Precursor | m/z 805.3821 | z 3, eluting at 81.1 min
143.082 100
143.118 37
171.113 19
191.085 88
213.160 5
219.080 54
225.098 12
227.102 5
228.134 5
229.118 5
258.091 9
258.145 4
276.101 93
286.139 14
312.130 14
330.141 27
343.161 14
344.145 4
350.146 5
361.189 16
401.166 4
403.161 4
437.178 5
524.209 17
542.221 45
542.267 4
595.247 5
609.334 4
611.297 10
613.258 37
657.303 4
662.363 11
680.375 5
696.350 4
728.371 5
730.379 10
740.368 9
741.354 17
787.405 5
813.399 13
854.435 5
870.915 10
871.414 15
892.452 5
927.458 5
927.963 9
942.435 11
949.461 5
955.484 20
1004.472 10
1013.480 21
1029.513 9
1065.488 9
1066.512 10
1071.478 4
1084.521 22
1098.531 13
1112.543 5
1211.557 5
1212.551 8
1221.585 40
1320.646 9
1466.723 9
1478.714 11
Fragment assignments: {"y_3": 330.141, "y_5": 542.221, "y_6": 613.258, "y_7": 741.354, "y_8": 854.435, "y_9": 955.484, "y_10": 1084.521, "y_11": 1221.585, "y_11^2+": 611.297, "y_12": 1320.646, "y_13^2+": 696.350, "y_14": 1478.714, "y_15^2+": 813.399, "y_16^2+": 870.915, "y_17^2+": 927.458, "y_19^2+": 1013.480, "y_21^2+": 1098.531, "b_2": 219.080, "b_3": 276.101, "y_3-H2O": 312.130, "y_5-H2O": 524.209, "y_6-H2O": 595.247, "y_10-H2O": 1066.512, "y_19-H2O^2+": 1004.472, "b_3-H2O": 258.091, "b_18-H2O^2+": 927.963, "a_2": 191.085, "internal GL-CO": 143.118, "internal GL": 171.113, "internal HS": 225.098, "internal GLG": 228.134, "internal DL": 229.118, "internal SAV": 258.145, "internal LGD": 286.139, "internal GLGD": 343.161, "internal DLD": 344.145, "internal PDH": 350.146, "internal GDLD": 401.166, "internal PDHS": 437.178, "y_16^2+ iso1": 871.414}
Peptide matches:
1) SMGLGDLDFSAVHETLKAPDHSS [high, 99%]
Mods: none; Theoretical neutral mass: 2413.1220 Da; Mass error: +1.0 ppm; Backbone bonds with an ion: 17 of 22; Protein match: Oxidoreductase GLYR1 (KK1_003926, A0A151SSC9); Protein positions: 268-290; Organism: Cajanus cajan; Measured neutral mass: 2413.124 Da

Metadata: The sample derives from Cajanus cajan. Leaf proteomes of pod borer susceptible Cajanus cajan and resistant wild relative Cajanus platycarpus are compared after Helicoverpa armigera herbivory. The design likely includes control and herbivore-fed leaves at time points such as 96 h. Sample details: material: leaf. Proteins were proteolysed with trypsin. The spectra were recorded on Q Exactive HF.